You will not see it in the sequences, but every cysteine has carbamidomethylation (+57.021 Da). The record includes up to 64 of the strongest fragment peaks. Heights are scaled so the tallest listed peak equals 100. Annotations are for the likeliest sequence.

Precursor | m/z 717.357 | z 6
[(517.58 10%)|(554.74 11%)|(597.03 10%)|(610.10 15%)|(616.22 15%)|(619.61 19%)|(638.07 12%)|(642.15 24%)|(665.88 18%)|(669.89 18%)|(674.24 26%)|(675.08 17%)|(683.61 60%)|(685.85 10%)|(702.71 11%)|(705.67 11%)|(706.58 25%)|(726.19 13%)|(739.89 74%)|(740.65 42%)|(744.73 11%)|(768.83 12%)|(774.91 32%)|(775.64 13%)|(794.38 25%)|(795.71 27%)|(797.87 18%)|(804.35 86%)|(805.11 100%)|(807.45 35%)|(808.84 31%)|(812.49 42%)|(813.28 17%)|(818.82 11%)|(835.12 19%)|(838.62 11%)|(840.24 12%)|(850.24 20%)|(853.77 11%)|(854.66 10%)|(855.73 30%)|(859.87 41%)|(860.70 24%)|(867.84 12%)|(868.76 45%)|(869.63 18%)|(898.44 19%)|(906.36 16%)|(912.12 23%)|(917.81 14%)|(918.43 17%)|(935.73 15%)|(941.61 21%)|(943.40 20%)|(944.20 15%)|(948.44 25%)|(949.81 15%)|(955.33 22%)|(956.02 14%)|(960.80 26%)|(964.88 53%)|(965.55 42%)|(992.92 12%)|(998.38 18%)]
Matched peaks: 683.61 -> y10^2+; 739.89 -> y11^2+ +L; 804.35 -> y12^2+ +E; 775.64 -> b14^2+; 774.91 -> b20^3+; 855.73 -> b22^3+ +NQ
Peptide matches:
1. LMAQSSIK[Label:13C(6)15N(2)]PMVNQIEVHPYFNQQELQEFCDR[Label:13C(6)15N(4)]HDIK[Label:13C(6)15N(2)] [favoured]
Measured neutral mass: 4298.098 Da

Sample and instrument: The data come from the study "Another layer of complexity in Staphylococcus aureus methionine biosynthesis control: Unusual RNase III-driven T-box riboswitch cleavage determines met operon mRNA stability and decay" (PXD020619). The sample comes from Staphylococcus aureus subsp. aureus str. Newman. The enzyme used for digestion was trypsin. Fragmentation was done with CID. Expect fragment mass errors of up to 0.5 m/z.